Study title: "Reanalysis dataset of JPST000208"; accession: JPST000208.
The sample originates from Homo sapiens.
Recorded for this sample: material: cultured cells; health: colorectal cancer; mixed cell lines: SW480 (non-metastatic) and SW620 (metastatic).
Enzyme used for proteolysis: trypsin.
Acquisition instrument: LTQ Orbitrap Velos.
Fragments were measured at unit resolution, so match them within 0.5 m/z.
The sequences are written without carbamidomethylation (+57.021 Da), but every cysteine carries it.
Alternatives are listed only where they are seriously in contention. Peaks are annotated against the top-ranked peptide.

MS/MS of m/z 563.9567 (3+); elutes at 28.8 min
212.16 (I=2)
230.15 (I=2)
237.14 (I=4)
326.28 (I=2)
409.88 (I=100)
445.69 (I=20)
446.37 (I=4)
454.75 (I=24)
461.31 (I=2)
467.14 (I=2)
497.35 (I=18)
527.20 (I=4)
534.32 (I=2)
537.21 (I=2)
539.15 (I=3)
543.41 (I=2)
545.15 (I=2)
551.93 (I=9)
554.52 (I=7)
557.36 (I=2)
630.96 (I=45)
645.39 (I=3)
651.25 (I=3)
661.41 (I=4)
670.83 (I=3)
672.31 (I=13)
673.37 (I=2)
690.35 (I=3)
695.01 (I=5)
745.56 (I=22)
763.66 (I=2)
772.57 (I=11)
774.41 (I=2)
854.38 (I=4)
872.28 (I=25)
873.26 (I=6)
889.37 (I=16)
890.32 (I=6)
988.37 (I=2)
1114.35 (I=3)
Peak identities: y_6++ = 409.88, y_7++ +D = 467.14, y_10++ +PTE = 630.96, y_11++ +K = 695.01, y_12++ +T = 745.56, y_12+++ = 497.35, b_5 = 527.20, b_8 +TED = 872.28, b_13++ = 772.57, b_8-H2O = 854.38, b_8 isotope = 873.26
Candidates, best first:
- AETKPTEDLRSWEK | secure, 99%
Calculated mass: 1688.8370 Da
Backbone bonds with an ion: 7 of 13
Residues whose order the peaks leave open: A1-E2, T6-E7, L9-E13